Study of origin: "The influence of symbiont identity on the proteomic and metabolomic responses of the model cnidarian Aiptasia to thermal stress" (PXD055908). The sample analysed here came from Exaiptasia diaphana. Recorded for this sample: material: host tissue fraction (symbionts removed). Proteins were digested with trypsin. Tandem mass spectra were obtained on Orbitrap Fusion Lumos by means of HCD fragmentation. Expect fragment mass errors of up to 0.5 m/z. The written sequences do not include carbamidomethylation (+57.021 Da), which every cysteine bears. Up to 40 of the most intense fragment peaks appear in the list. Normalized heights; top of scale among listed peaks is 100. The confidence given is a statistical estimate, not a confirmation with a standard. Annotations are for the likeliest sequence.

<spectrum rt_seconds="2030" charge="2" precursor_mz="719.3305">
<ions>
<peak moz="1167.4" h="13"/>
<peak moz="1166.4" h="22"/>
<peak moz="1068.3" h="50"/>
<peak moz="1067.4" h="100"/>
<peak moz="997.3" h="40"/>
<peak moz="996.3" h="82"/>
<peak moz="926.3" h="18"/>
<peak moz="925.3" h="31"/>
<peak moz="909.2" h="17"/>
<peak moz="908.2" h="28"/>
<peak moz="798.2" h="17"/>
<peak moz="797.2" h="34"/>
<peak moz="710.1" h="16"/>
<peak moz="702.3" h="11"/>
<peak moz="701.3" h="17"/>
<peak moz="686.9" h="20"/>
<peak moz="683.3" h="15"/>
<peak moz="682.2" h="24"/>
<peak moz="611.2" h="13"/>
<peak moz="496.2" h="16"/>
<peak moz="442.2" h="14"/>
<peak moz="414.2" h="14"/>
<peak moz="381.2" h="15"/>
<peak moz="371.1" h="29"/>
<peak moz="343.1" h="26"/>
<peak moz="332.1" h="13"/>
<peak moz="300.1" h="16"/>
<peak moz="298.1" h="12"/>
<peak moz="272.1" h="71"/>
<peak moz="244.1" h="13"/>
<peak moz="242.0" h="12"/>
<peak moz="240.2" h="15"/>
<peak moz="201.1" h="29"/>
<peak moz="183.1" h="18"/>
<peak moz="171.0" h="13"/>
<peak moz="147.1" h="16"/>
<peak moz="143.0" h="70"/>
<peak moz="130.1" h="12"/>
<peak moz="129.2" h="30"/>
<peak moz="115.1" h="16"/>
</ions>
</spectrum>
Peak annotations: 147.1 [y1 +K], 381.2 [y3 +YA], 496.2 [y4 +D], 611.2 [y5 +D], 682.2 [y6 +A], 797.2 [y7 +D], 925.3 [y8 +Q], 996.3 [y9 +A], 1067.4 [y10 +A], 1166.4 [y11 +V], 143.0 [b2 +AA], 272.1 [b3 +E], 371.1 [b4 +V], 442.2 [b5 +A], 201.1 [y2-NH3], 908.2 [y8-NH3], 115.1 [a2], 244.1 [a3], 343.1 [a4], 414.2 [a5], 710.1 [p-H2O(2+)], 798.2 [y7+i], 909.2 [y8-NH3+i], 926.3 [y8+i], 997.3 [y9+i], 1068.3 [y10+i], 1167.4 [y11+i]
Possible identities:
  AAEVAAQDADDYAK | 99%
Calculated mass: 1436.6420 Da
Precursor error: +3.1 ppm
Matched intensity: 80%
Backbone bonds with an ion: 11 of 13
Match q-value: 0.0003
Protein: Aspartate--tRNA ligase, cytoplasmic (A0A913X497)
Species: Exaiptasia diaphana
Neutral mass: 1436.646 Da